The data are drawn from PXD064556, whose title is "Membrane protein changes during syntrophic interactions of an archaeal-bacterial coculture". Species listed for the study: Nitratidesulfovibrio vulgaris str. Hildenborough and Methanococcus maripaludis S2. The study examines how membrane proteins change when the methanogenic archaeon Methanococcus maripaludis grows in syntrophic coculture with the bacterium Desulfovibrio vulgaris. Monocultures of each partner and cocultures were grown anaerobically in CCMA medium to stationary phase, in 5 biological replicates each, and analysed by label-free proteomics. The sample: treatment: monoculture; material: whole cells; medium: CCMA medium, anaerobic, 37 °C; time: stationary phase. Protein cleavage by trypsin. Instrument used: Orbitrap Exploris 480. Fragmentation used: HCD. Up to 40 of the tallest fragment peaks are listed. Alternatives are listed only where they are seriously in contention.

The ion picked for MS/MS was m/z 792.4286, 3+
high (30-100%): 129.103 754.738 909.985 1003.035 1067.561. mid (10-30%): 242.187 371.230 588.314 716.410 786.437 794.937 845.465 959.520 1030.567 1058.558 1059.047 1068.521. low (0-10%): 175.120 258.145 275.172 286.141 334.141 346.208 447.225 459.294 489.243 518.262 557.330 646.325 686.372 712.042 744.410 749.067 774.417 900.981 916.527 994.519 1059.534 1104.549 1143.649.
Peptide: IKESVETTSEKINSIKVNAER
Assignment confidence: 90%
Chemical formula: C100H175N29O37
Calculated monoisotopic mass: 2374.2704 Da
Mass error: -2.7 ppm
Matched intensity: 75%
Bond coverage: 16 of 20
Protein's organism: Methanococcus maripaludis
Observed mass: 2374.264 Da
Residues the ladder does not order: S9-E10, S14-I15, N18-E20
Fragment matches:
m/z 175.120: y1
m/z 489.243: y4
m/z 588.314: y5
m/z 716.410: y6
m/z 916.527: y8
m/z 1030.567: y9
m/z 1143.649: y10
m/z 744.410: y13²⁺
m/z 794.937: y14²⁺
m/z 845.465: y15²⁺
m/z 909.985: y16²⁺
m/z 959.520: y17²⁺
m/z 1003.035: y18²⁺
m/z 1067.561: y19²⁺
m/z 712.042: y19³⁺
m/z 754.738: y20³⁺
m/z 242.187: b2
m/z 371.230: b3
m/z 557.330: b5
m/z 686.372: b6
m/z 1104.549: b10
m/z 286.141: y5-NH3²⁺
m/z 900.981: y16-H2O²⁺
m/z 994.519: y18-NH3²⁺
m/z 1058.558: y19-H2O²⁺
m/z 1059.047: y19-NH3²⁺
m/z 786.437: prec-H2O³⁺
m/z 258.145: int KE